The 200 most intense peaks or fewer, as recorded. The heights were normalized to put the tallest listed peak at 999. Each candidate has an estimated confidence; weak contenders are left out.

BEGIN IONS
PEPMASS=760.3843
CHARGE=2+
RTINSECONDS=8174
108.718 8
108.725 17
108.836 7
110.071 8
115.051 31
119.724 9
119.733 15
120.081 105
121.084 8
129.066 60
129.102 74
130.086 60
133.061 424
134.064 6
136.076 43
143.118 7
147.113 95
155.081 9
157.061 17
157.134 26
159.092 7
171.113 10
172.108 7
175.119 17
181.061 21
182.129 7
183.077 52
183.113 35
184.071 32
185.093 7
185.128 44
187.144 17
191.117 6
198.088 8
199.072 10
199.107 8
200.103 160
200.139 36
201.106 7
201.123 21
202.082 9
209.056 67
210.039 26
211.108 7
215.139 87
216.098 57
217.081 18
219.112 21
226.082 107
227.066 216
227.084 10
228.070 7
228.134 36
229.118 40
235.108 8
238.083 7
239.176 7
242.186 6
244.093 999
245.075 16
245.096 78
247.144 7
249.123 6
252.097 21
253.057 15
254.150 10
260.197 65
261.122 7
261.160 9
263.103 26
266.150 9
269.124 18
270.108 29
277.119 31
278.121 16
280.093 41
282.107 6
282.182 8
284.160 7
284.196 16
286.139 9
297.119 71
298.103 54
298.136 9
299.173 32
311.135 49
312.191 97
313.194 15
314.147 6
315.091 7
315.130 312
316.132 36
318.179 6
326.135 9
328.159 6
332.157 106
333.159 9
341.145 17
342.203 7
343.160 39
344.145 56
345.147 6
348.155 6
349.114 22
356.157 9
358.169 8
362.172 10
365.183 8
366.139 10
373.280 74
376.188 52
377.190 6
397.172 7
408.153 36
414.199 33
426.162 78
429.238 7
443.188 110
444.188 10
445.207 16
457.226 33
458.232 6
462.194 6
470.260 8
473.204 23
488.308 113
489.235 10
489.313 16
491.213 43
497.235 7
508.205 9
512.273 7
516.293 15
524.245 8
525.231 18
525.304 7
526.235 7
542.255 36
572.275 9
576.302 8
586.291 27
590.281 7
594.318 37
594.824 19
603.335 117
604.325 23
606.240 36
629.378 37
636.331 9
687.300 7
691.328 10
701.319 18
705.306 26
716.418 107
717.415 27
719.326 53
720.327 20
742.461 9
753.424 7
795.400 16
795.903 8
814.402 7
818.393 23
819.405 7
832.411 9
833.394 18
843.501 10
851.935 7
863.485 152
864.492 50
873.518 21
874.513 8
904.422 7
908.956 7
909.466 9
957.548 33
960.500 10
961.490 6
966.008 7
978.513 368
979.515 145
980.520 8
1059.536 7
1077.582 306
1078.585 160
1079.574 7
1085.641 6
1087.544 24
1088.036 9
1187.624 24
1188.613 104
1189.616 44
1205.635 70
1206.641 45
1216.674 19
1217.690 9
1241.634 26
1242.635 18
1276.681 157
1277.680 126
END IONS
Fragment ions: y1 +K at 147.113, y2 +L at 260.197, y3 +L at 373.280, y4 +D at 488.308, y5 +D at 603.335, y6 +L at 716.418, y7 +F at 863.485, y8 +D at 978.513, y9 +V at 1077.582, y10 +Q at 1205.635, y11 +A at 1276.681, b2 +DQ at 244.093, b3 +A at 315.130, b4 +Q at 443.188, b5 +V at 542.255, y1-H2O at 129.102, y1-NH3 at 130.086, y2-H2O at 242.186, y8-H2O at 960.500, y8-NH3 at 961.490, y10-H2O at 1187.624, y10-NH3 at 1188.613, y10-H2O 2+ at 594.318, b2-H2O at 226.082, b2-NH3 at 227.066, b3-H2O at 297.119, b3-NH3 at 298.103, b4-NH3 at 426.162, b5-H2O at 524.245, b5-NH3 at 525.231, a2 at 216.098, internal QA-CO at 172.108, internal QA at 200.103, internal QV-CO at 200.139, internal LD-CO at 201.123, internal QV at 228.134, internal LD at 229.118, internal DF-CO at 235.108, internal FL at 261.160, internal DF at 263.103, internal AQV at 299.173, internal QAQ at 328.159, internal DLL at 342.203, internal QVD at 343.160, internal LDD at 344.145, internal VDF at 362.172, internal DFL at 376.188, internal AQVD at 414.199, internal LDDL at 457.226, internal DFLD at 491.213, Imm-F at 120.081, Imm-F 13C at 121.084, internal QA 13C at 201.106, b2-H2O 13C at 227.084, b2-NH3 13C at 228.070, b2 13C at 245.096, b3 13C at 316.132, internal LDD 13C at 345.147, internal DFL 13C at 377.190, b4 13C at 444.188, internal LDDL 13C at 458.232, y4 13C at 489.313, b5-NH3 13C at 526.235, y10-H2O 2+ 13C at 594.824, y7 13C at 864.492, y8 13C at 979.515, y8 13C2 at 980.520, y9 13C at 1078.585, y10-NH3 13C at 1189.616, y10 13C at 1206.641, y11 13C at 1277.680
Candidates, best first:
#1 DQAQVDFLDDLLK (prob. 99%)
Modifications: none; Calculated monoisotopic mass: 1518.7566 Da; Backbone bonds with an ion: 11 of 12; Taxon: Nematostella vectensis; Precursor neutral mass: 1518.754 Da; Residues the ladder does not order: D1-Q2

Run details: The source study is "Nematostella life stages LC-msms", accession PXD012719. Organism(s): Nematostella vectensis. Proteins were proteolysed with trypsin. Mass spectrometer Q Exactive, fragmentation HCD.